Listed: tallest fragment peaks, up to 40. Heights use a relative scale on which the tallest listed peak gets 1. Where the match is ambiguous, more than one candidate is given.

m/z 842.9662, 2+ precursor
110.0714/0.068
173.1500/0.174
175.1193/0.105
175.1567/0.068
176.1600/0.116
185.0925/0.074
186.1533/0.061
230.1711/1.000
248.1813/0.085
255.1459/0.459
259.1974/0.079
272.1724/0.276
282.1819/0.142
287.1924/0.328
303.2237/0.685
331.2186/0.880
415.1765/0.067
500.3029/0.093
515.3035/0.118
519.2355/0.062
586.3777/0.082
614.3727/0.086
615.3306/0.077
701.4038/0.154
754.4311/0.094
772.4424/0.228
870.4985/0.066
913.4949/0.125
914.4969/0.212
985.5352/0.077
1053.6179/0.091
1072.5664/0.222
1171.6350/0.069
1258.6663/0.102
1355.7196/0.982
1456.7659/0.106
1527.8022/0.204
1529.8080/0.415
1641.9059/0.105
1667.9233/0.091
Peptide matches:
1) [TMT6plex]-TPSVSAPLALSC[Carbamidomethyl]PR 0.99
PTMs: a TMT 6/10/11-plex tag on the N-terminus and carbamidomethylation on C12 | Intensity explained: 55% | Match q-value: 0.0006 | Protein: LIM domain-containing protein 1 (LIMD1, Q9UGP4) | Position in protein: 294-307 | Taxon: Homo sapiens | Stretches of unproven order: P2-S3, P7-A9, S11-C12
Annotation: 175.1193 (y1) | 185.0925 (int PS) | 230.1711 (intact tag) | 255.1459 (y2-NH3) | 272.1724 (y2) | 282.1819 (int APL) | 303.2237 (a1) | 331.2186 (b1) | 415.1765 (y3-NH3) | 515.3035 (b3) | 519.2355 (y4) | 586.3777 (a4) | 614.3727 (b4) | 701.4038 (b5) | 754.4311 (b6-H2O) | 772.4424 (b6) | 913.4949 (y8) | 1053.6179 (b9)

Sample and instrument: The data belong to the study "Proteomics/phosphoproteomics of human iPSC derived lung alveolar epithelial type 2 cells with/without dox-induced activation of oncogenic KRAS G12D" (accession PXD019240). The specimen is from Homo sapiens. Sample details: strain: iPSC line with NKX2-1 GFP and SFTPC tdTomato reporters; material: iPSC-derived alveolar epithelial type 2 cells; genotype: doxycycline-inducible KRAS G12D in AAVS1; extract: whole proteome; tmt mix: doxycycline vs vehicle. Digested with trypsin. Data were collected on Q Exactive HF-X. Processing: isotope clusters collapsed and converted to charge 1; other peaks left as measured.